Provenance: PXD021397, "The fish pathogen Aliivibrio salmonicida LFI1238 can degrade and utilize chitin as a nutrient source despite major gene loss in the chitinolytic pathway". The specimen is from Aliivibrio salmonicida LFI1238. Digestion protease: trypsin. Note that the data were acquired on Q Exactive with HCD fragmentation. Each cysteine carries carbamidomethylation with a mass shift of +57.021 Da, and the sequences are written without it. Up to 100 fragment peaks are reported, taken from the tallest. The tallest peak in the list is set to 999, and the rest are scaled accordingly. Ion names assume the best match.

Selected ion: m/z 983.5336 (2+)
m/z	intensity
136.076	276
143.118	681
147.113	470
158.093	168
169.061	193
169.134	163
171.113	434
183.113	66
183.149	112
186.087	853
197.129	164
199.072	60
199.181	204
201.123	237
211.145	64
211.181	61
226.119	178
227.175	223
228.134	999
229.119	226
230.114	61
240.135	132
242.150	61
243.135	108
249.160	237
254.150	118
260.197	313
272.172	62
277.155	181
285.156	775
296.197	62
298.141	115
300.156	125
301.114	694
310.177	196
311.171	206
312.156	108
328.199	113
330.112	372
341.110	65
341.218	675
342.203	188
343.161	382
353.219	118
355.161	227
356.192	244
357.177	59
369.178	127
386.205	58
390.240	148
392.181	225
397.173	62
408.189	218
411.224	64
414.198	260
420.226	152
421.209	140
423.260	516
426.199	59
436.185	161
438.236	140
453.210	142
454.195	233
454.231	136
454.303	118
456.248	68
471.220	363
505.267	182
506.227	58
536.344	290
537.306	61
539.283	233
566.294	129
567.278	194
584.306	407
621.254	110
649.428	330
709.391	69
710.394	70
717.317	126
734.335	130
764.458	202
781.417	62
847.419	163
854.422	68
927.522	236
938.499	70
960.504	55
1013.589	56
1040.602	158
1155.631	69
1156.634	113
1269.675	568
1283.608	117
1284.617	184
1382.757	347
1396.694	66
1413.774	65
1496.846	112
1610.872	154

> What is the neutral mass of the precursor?
The m/z less the proton mass (1.00728), all multiplied by 2, is 1965.053 Da.

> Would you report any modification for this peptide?
No reportable modification.

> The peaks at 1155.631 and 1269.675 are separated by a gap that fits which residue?
Measured gap 114.044 versus residue mass 114.043: a match to asparagine (N).

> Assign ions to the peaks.
136.076	imm Y
143.118	a2
147.113	y1
171.113	b2
260.197	y2
285.156	b3
300.156	ADL internal
301.114	NAD internal
328.199	a4
341.218	LIN internal
342.203	DLI internal
343.161	IND internal
356.192	b4
390.240	LLY internal
392.181	DIY internal
414.198	INAD internal
423.260	y3
453.210	b5-H2O
454.195	b5-NH3
456.248	DLIN internal
471.220	b5
505.267	IYDL internal
506.227	NDIY internal
536.344	y4
566.294	b6-H2O
567.278	b6-NH3
584.306	b6
649.428	y5
764.458	y6
927.522	y7
1040.602	y8
1155.631	y9
1269.675	y10
1382.757	y11
1610.872	y13

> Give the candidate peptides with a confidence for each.
GINADLINDIYDLLYIK
Confidence: secure
Other possibilities: -

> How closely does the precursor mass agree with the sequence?
From the calculated m/z, 983.5302, an error of +3.4 ppm follows.

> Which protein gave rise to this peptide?
Siderophore biosynthetis protein (iucD, B6EP93), residues 270 to 286.

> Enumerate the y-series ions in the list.
y1, y2, y3, y4, y5, y6, y7, y8, y9, y10, y11 and y13.

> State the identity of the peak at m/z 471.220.
It is b5 at m/z 471.220: the first 5 residues (GINAD), charge 1+.